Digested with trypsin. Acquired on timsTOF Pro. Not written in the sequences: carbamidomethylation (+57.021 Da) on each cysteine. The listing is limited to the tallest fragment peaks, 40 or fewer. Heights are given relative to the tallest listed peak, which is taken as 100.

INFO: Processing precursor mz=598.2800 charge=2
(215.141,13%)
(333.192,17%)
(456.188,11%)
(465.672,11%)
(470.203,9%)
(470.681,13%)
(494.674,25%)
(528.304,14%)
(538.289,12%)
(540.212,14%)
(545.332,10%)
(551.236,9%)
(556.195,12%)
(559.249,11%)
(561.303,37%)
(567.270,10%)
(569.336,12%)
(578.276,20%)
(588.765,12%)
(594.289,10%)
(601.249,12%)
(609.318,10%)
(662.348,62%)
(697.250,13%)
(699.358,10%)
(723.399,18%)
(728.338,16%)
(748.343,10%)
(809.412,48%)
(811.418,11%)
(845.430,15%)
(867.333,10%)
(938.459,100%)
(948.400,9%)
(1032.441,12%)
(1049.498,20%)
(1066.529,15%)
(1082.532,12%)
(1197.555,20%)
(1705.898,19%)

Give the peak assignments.
- 333.192: y2
- 561.303: y4
- 662.348: y5
- 809.412: y6
- 938.459: y7
- 1066.529: y8
- 1049.498: y8-17
- 1032.441: b8-17

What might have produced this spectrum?
EQEFTDIWK (confidence 0.99)

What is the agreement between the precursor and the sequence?
m/z calculated: 598.2851. Resulting error: -8.6 ppm.

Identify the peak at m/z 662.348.
For m/z 662.348, the assignment is y5: the last 5 residues (TDIWK), charge 1+.

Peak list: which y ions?
y2, y4, y5, y6, y7 and y8.